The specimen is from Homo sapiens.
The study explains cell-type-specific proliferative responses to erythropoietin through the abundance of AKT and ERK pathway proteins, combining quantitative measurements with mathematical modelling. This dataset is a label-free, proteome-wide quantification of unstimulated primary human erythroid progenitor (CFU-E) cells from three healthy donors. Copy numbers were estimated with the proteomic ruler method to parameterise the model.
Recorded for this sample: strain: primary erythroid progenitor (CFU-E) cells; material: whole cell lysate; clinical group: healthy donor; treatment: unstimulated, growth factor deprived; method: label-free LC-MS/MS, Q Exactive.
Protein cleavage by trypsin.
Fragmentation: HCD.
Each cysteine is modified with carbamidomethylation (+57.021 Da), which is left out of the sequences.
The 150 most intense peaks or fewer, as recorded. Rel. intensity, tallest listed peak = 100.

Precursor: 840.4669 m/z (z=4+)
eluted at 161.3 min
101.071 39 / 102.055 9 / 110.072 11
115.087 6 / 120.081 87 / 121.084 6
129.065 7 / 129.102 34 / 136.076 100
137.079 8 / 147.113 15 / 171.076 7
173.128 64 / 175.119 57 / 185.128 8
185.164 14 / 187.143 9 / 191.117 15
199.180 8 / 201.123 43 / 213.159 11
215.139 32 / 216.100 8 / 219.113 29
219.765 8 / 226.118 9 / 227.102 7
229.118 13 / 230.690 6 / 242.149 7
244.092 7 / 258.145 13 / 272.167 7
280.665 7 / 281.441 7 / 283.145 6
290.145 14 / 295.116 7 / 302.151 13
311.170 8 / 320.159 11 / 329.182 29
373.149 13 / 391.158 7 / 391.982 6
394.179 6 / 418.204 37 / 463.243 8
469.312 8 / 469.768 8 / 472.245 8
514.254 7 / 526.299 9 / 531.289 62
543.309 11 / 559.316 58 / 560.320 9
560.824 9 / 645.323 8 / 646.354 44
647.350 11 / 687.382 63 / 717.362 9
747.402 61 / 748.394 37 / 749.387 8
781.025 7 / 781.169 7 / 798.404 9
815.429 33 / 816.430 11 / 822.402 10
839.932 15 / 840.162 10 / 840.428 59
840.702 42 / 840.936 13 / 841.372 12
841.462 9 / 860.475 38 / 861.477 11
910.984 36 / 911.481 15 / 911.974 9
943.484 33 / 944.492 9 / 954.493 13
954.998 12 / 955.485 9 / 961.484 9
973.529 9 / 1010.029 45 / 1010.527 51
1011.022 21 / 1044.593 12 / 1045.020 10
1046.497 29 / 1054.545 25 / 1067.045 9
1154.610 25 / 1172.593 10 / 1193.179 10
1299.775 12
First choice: SLGALTGPQLLSLAQSPAGSHVLDAILTSPSVTR as its M+1 isotope
Probability: 0.70
Alternatives: SLGALTGPQLLSLAQ[Deamidated]SPAGSHVLDAILTSPSVTR - 0.20
Observed mass: 3357.838 Da (M+1 peak)
Annotation (best match):
- 173.128: a2
- 747.402: y7
- 559.316: y5
- 175.119: y1
- 1010.527: y20-NH3 2+ isotope
- 1010.029: y20-NH3 2+
- 646.354: y6
- 201.123: b2
- 101.071: Q immonium
- 860.475: y8
- 910.984: y18 2+
- 329.182: b4
- 1011.022: y20-NH3 2+ 2nd isotope
- 911.481: y18 2+ isotope
- 258.145: b3
- 1044.593: y10
- 110.072: H immonium
- 861.477: y8 isotope
- 543.309: b6
- 226.118: PAG internal
- 560.320: y5 isotope
- 911.974: y18 2+ 2nd isotope
- 311.170: b4-H2O
- 216.100: AGS internal
- 242.149: LGA internal